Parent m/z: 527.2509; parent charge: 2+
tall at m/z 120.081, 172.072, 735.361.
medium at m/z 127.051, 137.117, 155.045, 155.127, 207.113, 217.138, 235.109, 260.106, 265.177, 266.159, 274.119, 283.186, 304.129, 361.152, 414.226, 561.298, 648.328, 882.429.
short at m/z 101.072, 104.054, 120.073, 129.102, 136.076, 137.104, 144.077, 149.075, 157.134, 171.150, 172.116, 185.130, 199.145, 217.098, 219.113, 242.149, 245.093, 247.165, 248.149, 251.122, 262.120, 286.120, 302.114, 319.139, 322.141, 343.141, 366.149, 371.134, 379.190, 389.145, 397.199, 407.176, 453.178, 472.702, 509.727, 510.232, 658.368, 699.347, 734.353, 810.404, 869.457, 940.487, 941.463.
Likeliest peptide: GNFSSFMQK(+8.01) [firm]
PTMs: a heavy SILAC label on K9
Elemental formula: C40[13C]6H68N10[15N]2O14S
Calculated mass: 1052.4841 Da
Share of listed intensity explained: 71%
Protein: Glutamine--fructose-6-phosphate aminotransferase [isomerizing] 1 (GFPT1, Q06210)
Location: 337-345
Species: Homo sapiens
Residues the ladder does not order: G1-N2
Assignments: 101.072 is imm Q | 104.054 is imm M | 120.081 is imm F | 137.117 is y1-H2O | 144.077 is a2 | 155.045 is b2-NH3 | 155.127 is y1 | 172.072 is b2 | 207.113 is internal FS-CO | 217.098 is internal FS-H2O | 235.109 is internal FS | 260.106 is internal MQ | 262.120 is internal NF | 265.177 is y2-H2O | 266.159 is y2-NH3 | 283.186 is y2 | 302.114 is b3-NH3 | 304.129 is internal FSS-H2O | 319.139 is b3 | 322.141 is internal FSS | 366.149 is internal SFM | 389.145 is b4-NH3 | 397.199 is y3-NH3 | 407.176 is internal FMQ | 414.226 is y3 | 453.178 is internal SSFM | 561.298 is y4 | 648.328 is y5 | 735.361 is y6 | 882.429 is y7

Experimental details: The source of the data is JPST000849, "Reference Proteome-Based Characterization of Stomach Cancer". The sample under study is from Homo sapiens. Experimental condition: strain: MKN-74; material: cells; health: stomach cancer; fraction: fraction 7. Protease: trypsin. Acquisition details: instrument Q Exactive, fragmentation HCD.